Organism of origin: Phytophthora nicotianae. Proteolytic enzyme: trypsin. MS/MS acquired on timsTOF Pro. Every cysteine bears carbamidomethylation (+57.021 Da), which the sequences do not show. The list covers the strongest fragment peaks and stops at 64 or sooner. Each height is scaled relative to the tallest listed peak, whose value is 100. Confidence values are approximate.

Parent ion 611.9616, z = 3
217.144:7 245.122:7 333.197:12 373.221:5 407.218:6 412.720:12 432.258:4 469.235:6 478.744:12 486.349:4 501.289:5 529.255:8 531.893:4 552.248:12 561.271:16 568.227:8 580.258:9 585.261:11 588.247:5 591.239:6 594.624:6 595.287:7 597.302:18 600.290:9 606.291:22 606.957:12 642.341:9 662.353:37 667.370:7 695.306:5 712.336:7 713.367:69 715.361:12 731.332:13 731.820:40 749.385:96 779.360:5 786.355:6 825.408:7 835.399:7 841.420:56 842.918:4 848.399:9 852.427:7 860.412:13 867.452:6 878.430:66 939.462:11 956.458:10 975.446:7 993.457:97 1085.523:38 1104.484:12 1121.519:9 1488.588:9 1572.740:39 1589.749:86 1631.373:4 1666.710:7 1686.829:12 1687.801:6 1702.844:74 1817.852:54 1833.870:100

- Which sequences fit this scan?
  {"MLKPDGAQDESTEVWK": "99%"}

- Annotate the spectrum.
  p: 1833.87
y(8): 993.46
y(6): 749.39
y(14): 1589.75
y(15): 1702.84
b(7): 713.37
y(7): 878.43
b(8): 841.42
y(14)-NH3: 1572.74
y(5): 662.35
p-NH3+++: 606.29
y(13)++: 731.33
y(7)-H2O: 860.41
y(9)-NH3: 1104.48
y(9)-H2O++: 552.25
y(2): 333.20
b(9): 956.46
y(9): 1121.52
y(8)-H2O: 975.45
y(15)-H2O++: 842.92
y(3): 432.26

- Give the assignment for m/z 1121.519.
  m/z 1121.519 is due to y(9), that is, the last 9 residues (QDESTEVWK), charge 1+.

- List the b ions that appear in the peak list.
  b7, b8 and b9.

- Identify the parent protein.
  GB1/RHD3-type G domain-containing protein (L915_00589, W2HQN5), residues 93 to 108; it is shared, with other genes numbering 2.